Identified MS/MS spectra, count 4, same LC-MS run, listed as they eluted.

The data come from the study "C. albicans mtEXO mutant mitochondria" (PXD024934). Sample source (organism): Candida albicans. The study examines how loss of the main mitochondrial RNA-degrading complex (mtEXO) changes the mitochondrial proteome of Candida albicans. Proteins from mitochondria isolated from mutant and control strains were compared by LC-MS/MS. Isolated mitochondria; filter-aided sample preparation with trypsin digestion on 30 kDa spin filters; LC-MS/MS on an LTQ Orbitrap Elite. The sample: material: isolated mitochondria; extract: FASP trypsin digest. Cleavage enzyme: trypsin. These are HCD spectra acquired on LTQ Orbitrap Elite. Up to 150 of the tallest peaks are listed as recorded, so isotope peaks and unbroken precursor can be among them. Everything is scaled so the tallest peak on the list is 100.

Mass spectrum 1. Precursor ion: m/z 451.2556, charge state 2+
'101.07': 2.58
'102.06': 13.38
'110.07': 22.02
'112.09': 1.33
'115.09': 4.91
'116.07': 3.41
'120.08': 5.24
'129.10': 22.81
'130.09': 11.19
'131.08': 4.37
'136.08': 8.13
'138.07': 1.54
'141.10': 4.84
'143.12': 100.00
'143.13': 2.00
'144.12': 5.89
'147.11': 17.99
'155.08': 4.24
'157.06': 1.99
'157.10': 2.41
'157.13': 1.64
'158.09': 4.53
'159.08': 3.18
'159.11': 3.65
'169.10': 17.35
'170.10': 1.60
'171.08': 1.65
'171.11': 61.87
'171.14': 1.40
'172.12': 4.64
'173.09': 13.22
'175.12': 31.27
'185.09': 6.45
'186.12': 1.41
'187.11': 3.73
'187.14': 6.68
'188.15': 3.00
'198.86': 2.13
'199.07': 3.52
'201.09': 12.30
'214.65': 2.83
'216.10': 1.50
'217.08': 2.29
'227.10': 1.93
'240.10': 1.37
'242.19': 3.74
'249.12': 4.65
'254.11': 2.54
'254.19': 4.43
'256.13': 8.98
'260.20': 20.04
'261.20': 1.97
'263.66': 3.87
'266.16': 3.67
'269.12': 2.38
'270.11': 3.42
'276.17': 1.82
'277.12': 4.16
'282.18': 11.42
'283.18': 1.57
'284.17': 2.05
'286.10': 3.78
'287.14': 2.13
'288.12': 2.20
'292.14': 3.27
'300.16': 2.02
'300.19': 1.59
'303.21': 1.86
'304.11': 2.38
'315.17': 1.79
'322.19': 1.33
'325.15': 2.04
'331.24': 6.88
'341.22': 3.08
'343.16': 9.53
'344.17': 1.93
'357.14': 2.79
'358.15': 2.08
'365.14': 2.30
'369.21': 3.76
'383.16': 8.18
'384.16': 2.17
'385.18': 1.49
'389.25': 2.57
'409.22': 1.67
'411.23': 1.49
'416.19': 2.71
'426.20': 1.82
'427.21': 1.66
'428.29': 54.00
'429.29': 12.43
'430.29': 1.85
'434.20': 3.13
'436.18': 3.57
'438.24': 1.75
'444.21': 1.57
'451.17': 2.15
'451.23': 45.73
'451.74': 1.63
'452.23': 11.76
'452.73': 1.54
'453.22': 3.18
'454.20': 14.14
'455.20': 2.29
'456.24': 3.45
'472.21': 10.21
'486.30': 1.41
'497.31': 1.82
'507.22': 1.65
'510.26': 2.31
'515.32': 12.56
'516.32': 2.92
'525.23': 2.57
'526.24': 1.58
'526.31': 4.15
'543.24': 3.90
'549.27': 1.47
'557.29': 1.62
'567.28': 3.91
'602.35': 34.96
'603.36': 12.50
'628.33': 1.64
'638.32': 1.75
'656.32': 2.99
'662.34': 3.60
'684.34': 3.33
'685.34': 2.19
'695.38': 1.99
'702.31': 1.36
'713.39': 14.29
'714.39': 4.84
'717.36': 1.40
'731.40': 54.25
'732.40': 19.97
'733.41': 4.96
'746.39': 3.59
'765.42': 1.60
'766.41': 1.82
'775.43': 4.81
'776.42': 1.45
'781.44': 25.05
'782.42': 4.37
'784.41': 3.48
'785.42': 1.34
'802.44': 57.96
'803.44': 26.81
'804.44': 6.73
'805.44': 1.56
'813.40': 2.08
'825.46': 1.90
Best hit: VAESSPAIK
Match confidence: very high
Calculated monoisotopic mass: 900.4916 Da | Matched intensity: 63% | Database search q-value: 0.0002 | Protein's organism: Candida albicans
Fragment ions: 102.06 (E immonium) | 129.10 (y1-H2O) | 130.09 (y1-NH3) | 141.10 (PA-CO internal) | 143.12 (a2) | 144.12 (a2 M+1) | 147.11 (y1) | 157.10 (SP-CO internal) | 169.10 (PA internal) | 170.10 (PA internal M+1) | 171.11 (b2) | 172.12 (b2 M+1) | 173.09 (AE-CO internal) | 185.09 (SP internal) | 199.07 (ES-H2O internal) | 201.09 (AE internal) | 214.65 (y4++) | 217.08 (ES internal) | 242.19 (y2-H2O) | 256.13 (SPA internal) | 260.20 (y2) | 261.20 (y2 M+1) | 282.18 (PAI internal) | 283.18 (PAI internal M+1) | 286.10 (ESS-H2O internal) | 300.16 (b3) | 304.11 (ESS internal) | 331.24 (y3) | 343.16 (SSPA internal) | 344.17 (SSPA internal M+1) | 369.21 (SPAI internal) | 428.29 (y4) | 429.29 (y4 M+1) | 430.29 (y4 M+2) | 497.31 (y5-H2O) | 515.32 (y5) | 602.35 (y6) | 603.36 (y6 M+1) | 713.39 (y7-H2O) | 714.39 (y7-H2O M+1) | 731.40 (y7) | 732.40 (y7 M+1) | 733.41 (y7 M+2) | 802.44 (y8) | 803.44 (y8 M+1) | 804.44 (y8 M+2) | 805.44 (y8 M+3)

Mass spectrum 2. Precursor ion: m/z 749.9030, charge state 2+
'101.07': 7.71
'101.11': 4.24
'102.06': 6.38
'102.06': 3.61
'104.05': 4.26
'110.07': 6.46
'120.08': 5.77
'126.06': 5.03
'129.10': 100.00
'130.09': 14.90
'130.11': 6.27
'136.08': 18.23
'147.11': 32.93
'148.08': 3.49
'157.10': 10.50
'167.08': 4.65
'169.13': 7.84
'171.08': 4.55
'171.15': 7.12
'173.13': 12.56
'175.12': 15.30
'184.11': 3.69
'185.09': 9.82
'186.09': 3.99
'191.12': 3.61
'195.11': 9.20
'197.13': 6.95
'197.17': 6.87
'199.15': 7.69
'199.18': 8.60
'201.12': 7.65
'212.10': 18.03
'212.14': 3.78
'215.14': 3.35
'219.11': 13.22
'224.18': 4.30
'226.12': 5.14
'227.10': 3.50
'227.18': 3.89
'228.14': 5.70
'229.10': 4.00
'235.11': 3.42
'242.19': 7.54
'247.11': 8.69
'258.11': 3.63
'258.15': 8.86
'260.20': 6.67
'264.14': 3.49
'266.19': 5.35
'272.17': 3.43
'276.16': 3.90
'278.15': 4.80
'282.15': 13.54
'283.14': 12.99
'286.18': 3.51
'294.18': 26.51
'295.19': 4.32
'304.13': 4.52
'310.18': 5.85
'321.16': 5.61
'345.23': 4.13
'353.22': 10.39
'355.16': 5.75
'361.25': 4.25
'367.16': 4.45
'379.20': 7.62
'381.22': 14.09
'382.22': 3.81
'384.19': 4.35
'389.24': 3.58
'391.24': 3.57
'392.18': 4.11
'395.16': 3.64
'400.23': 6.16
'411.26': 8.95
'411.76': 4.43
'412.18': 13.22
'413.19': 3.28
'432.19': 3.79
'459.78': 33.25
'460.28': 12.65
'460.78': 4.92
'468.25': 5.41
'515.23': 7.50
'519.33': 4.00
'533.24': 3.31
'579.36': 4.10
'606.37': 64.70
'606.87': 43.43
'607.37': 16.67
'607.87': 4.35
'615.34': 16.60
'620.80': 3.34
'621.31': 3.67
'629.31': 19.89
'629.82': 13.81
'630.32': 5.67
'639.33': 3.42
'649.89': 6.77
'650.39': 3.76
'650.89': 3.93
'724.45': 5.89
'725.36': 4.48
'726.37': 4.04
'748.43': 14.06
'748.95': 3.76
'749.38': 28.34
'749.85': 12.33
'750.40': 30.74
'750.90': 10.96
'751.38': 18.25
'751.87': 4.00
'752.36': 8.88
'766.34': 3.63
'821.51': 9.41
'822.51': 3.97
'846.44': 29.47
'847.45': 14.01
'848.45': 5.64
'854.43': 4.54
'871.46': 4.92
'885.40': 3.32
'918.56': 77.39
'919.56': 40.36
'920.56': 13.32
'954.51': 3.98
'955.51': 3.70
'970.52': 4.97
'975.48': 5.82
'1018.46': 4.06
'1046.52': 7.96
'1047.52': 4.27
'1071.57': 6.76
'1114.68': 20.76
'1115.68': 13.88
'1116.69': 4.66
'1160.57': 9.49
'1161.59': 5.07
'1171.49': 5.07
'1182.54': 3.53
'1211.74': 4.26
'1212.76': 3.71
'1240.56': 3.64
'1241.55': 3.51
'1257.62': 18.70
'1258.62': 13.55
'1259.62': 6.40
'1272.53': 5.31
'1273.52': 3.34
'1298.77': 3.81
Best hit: KIPNAEPQEITMK
Match confidence: very high
Calculated monoisotopic mass: 1497.7861 Da | Matched intensity: 24% | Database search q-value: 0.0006 | Protein's organism: Candida albicans
Fragment ions: 101.07 (Q immonium) | 101.11 (a1) | 102.06 (E immonium) | 104.05 (M immonium) | 129.10 (y1-H2O) | 130.09 (y1-NH3) | 130.11 (y1-H2O M+1) | 147.11 (y1) | 224.18 (b2-H2O) | 242.19 (b2) | 278.15 (y2) | 379.20 (y3) | 620.80 (y11-NH3++) | 629.31 (y11++) | 629.82 (y11++ M+1) | 630.32 (y11++ M+2) | 846.44 (y7) | 847.45 (y7 M+1) | 848.45 (y7 M+2) | 975.48 (y8) | 1046.52 (y9) | 1047.52 (y9 M+1) | 1160.57 (y10) | 1257.62 (y11) | 1258.62 (y11 M+1) | 1259.62 (y11 M+2)

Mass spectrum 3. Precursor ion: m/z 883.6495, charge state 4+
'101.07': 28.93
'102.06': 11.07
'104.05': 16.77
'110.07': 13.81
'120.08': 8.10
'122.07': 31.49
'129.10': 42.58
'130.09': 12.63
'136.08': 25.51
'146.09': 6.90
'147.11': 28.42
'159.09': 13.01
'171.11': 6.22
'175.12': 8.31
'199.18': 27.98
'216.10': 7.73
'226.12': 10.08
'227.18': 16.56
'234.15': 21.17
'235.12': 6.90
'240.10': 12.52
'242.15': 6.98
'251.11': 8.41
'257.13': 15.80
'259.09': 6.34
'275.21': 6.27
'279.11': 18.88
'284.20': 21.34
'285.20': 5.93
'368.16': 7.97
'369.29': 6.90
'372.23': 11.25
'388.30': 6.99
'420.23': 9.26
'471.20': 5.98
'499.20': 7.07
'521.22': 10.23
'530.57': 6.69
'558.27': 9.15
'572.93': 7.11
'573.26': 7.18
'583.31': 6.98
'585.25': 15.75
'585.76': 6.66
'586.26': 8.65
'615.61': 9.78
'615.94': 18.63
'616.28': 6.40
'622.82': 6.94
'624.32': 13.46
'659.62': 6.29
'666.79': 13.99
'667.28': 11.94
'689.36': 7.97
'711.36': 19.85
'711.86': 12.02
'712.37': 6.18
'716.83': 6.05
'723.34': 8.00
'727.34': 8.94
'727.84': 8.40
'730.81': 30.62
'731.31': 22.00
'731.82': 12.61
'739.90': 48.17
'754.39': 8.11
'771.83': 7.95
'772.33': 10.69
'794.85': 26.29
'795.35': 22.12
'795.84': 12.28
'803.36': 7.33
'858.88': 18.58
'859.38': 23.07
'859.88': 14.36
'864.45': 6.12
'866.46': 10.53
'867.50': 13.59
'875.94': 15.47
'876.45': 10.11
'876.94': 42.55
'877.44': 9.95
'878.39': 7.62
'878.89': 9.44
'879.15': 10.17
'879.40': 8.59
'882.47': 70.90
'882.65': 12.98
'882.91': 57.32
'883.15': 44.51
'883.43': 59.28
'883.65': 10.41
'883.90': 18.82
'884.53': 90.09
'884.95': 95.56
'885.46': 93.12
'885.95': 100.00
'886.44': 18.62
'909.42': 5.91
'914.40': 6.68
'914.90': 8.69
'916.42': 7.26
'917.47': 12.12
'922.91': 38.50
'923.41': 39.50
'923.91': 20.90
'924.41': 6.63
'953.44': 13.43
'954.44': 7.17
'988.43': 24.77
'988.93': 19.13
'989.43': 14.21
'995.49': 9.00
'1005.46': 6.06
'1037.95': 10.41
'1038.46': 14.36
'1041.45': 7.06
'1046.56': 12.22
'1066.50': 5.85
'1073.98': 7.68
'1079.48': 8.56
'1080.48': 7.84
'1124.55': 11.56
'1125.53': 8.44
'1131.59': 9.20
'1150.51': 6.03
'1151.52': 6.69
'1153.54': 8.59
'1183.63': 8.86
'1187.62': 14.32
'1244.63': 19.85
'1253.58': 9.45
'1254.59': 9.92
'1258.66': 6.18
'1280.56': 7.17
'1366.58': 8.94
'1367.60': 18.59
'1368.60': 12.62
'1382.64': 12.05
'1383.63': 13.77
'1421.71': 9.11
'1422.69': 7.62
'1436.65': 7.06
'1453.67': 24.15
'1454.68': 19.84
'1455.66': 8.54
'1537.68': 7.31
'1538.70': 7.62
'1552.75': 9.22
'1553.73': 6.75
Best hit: HEGYSSRPDQYQQQQM[Oxidation]VAEEEENKGFWSK
Match confidence: high
Calculated monoisotopic mass: 3530.5433 Da | Matched intensity: 18% | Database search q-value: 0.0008 | Protein's organism: Candida albicans
Fragment ions: 101.07 (Q immonium) | 102.06 (E immonium) | 104.05 (M immonium) | 110.07 (H immonium) | 120.08 (F immonium) | 129.10 (y1-H2O) | 130.09 (y1-NH3) | 136.08 (Y immonium) | 147.11 (y1) | 159.09 (W immonium) | 234.15 (y2) | 420.23 (y3) | 624.32 (y5) | 727.34 (y12++) | 727.84 (y12++ M+1) | 803.36 (b20+++) | 866.46 (y7) | 879.15 (p-H2O++++) | 879.40 (p-H2O++++ M+1) | 883.65 (p++++) | 883.90 (p++++ M+1) | 995.49 (y8) | 1124.55 (y9) | 1253.58 (y10) | 1254.59 (y10 M+1) | 1382.64 (y11) | 1436.65 (y12-NH3) | 1453.67 (y12) | 1454.68 (y12 M+1) | 1552.75 (y13)

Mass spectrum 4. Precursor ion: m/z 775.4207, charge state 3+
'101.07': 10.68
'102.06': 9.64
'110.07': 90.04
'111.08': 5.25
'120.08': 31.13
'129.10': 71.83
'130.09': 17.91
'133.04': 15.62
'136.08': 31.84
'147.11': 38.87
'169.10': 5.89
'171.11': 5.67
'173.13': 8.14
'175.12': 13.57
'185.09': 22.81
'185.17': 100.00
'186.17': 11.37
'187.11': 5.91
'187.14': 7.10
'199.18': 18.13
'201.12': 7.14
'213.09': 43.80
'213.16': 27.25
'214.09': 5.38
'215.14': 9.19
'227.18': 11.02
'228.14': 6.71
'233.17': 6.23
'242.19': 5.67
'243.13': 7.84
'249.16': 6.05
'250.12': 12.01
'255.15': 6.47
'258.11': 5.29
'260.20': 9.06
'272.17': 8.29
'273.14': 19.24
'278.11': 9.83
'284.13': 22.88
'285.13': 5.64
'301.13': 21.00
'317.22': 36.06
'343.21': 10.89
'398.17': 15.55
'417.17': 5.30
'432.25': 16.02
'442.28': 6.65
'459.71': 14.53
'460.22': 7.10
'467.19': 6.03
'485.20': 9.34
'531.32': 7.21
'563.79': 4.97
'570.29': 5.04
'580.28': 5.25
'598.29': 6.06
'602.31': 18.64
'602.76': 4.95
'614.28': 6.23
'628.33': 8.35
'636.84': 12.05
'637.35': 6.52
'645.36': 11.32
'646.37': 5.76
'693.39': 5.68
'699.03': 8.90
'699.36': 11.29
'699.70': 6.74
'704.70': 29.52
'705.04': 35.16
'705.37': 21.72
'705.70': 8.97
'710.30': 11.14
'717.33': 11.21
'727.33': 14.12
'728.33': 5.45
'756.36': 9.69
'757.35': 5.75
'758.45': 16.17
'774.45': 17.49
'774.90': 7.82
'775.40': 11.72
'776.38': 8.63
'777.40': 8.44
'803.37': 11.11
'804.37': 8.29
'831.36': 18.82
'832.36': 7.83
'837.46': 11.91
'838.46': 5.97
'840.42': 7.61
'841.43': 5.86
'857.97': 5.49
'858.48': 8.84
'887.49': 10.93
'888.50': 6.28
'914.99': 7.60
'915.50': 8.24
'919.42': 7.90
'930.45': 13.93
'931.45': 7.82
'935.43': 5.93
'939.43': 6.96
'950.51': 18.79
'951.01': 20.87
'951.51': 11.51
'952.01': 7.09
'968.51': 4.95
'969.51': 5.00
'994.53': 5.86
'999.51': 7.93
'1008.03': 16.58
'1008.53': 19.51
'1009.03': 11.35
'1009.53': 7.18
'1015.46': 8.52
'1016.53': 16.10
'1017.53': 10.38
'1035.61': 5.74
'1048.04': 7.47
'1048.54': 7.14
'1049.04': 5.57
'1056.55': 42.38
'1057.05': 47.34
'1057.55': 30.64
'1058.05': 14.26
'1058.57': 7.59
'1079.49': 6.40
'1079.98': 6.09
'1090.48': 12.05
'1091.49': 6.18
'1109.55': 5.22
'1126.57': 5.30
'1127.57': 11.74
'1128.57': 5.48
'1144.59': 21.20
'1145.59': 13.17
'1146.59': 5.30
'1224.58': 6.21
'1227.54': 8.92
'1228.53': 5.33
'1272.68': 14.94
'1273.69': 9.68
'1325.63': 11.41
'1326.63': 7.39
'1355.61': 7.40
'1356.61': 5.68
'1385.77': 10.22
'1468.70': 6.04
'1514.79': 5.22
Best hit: LVPDANSLELKQEELNVDGIK
Match confidence: very high
Calculated monoisotopic mass: 2323.2271 Da | Matched intensity: 51% | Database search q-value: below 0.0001 | Protein's organism: Candida albicans
Fragment ions: 101.07 (Q immonium) | 102.06 (E immonium) | 129.10 (y1-H2O) | 130.09 (y1-NH3) | 147.11 (y1) | 185.17 (a2) | 186.17 (a2 M+1) | 213.16 (b2) | 242.19 (y2-H2O) | 260.20 (y2) | 284.13 (PDA internal) | 285.13 (PDA internal M+1) | 317.22 (y3) | 398.17 (PDAN internal) | 432.25 (y4) | 485.20 (PDANS internal) | 531.32 (y5) | 563.79 (y10-H2O++) | 598.29 (PDANSL internal) | 628.33 (y6-NH3) | 645.36 (y6) | 646.37 (y6 M+1) | 693.39 (y12++) | 704.70 (y19+++) | 705.04 (y19+++ M+1) | 705.37 (y19+++ M+2) | 705.70 (y19+++ M+3) | 758.45 (y7) | 857.97 (y15++) | 858.48 (y15++ M+1) | 887.49 (y8) | 888.50 (y8 M+1) | 914.99 (y16++) | 950.51 (y17++) | 951.01 (y17++ M+1) | 951.51 (y17++ M+2) | 952.01 (y17++ M+3) | 999.51 (y9-NH3) | 1008.03 (y18++) | 1008.53 (y18++ M+1) | 1009.03 (y18++ M+2) | 1009.53 (y18++ M+3) | 1016.53 (y9) | 1017.53 (y9 M+1) | 1048.04 (y19-NH3++) | 1048.54 (y19-NH3++ M+1) | 1049.04 (y19-NH3++ M+2) | 1056.55 (y19++) | 1057.05 (y19++ M+1) | 1057.55 (y19++ M+2) | 1058.05 (y19++ M+3) | 1126.57 (y10-H2O) | 1127.57 (y10-NH3) | 1128.57 (y10-NH3 M+1) | 1144.59 (y10) | 1145.59 (y10 M+1) | 1146.59 (y10 M+2) | 1272.68 (y11) | 1273.69 (y11 M+1) | 1385.77 (y12)